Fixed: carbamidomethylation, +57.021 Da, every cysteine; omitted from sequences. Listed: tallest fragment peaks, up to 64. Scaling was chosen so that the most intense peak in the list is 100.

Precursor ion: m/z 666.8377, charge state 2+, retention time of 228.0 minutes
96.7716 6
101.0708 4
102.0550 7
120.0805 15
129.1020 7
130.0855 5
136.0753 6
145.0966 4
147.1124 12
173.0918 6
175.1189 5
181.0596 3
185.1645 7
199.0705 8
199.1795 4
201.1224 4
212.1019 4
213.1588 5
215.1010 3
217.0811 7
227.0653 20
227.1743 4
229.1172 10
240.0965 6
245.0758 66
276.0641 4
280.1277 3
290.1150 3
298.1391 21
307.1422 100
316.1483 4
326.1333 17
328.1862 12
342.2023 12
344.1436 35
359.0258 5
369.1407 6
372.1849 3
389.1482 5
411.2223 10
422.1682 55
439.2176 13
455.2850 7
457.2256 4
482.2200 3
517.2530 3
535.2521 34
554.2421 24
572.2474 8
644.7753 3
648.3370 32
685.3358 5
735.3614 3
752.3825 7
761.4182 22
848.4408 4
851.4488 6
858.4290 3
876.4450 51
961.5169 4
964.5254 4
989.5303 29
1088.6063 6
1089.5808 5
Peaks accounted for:
147.1124  y1 +K
307.1422  y2 +C
422.1682  y3 +N(+0.98)
535.2521  y4 +L
648.3370  y5 +L
761.4182  y6 +I
876.4450  y7 +D
989.5303  y8 +L
1088.6063  y9 +V
245.0758  b2 +ED
344.1436  b3 +V
457.2256  b4 +L
685.3358  b6 +DI
129.1020  y1-H2O
130.0855  y1-NH3
290.1150  y2-NH3
858.4290  y7-H2O
227.0653  b2-H2O
326.1333  b3-H2O
439.2176  b4-H2O
554.2421  b5-H2O
102.0550  a1
217.0811  a2
316.1483  a3
185.1645  int VL-CO
199.1795  int IL-CO
201.1224  int LD-CO
213.1588  int VL
215.1010  int DV
227.1743  int IL
229.1172  int LD
276.0641  int N(+0.98)C
328.1862  int DVL
342.2023  int LDI
389.1482  int LN(+0.98)C
455.2850  int LDIL
Peptide call: EDVLDILLN(+0.98)CK
Reliability: secure, 99%
Modified residues: deamidation on N9
Formula: C57H97N13O21S
Calculated mass: 1331.6643 Da
Bond coverage: 9 of 10
Neutral mass: 1331.661 Da
Residues the ladder does not order: E1-D2

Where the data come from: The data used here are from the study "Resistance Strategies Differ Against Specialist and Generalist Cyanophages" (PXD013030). Recorded for this sample: organism: Synechococcus; treatment: cyanophage infection. Enzymatic digestion was performed using trypsin. The fragmentation method was HCD, and the measurements were made on Q Exactive.